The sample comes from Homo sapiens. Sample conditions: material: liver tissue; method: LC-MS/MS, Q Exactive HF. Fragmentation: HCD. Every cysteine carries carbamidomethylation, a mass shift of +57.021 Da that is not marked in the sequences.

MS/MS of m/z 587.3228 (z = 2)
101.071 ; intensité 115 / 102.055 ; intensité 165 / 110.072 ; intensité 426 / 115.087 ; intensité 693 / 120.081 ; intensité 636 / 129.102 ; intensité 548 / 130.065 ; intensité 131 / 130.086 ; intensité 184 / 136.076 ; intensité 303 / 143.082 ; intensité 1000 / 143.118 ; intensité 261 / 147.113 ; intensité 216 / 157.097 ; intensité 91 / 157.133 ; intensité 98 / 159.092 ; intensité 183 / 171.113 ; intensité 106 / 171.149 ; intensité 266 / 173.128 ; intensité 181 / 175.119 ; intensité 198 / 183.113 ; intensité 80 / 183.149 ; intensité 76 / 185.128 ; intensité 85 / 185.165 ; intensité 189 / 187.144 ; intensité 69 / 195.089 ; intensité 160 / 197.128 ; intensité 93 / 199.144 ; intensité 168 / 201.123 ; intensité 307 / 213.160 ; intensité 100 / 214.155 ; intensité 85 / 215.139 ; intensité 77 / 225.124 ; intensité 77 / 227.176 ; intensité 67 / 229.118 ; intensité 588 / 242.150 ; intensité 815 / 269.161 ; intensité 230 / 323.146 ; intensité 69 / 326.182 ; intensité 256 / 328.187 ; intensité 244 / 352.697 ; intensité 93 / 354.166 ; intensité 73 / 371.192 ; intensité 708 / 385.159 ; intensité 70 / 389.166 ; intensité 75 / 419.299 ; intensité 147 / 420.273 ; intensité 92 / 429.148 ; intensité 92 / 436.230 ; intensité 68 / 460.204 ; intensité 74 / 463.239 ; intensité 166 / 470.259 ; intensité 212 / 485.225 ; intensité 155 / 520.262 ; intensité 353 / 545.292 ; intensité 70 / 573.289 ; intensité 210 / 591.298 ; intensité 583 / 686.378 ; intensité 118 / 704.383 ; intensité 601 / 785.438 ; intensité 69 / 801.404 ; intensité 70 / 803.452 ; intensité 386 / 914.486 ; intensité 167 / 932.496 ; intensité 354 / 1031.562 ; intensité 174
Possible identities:
- [Carbamyl]-VVEVLAGHGHL: confident
PTMs: carbamylation on the N-terminus | Molecular formula: C52H84N16O15 | Calculated monoisotopic mass: 1172.6302 Da | Bonds covered: 9 of 10 | Protein match: Fatty acid synthase (FASN, P49327) | Location: 1242-1252 | Organism: Homo sapiens | Precursor neutral mass: 1172.631 Da | Residues the ladder does not order: H10-L11
Peak identities:
269.16	y2
326.18	y3
463.24	y4
520.26	y5
591.30	y6
704.38	y7
352.70	y7^2+
803.45	y8
932.50	y9
1031.56	y10
143.08	b1
242.15	b2
371.19	b3
470.26	b4
914.49	y9-H2O
115.09	a1
214.16	a2
157.13	int LA-CO
185.13	int LA
185.17	int VL-CO
195.09	int GH
201.12	int VE-CO
213.16	int VL
229.12	int VE
323.15	int AGHG
328.19	int VEV
389.17	int GHGH
102.06	imm(E)
110.07	imm(H)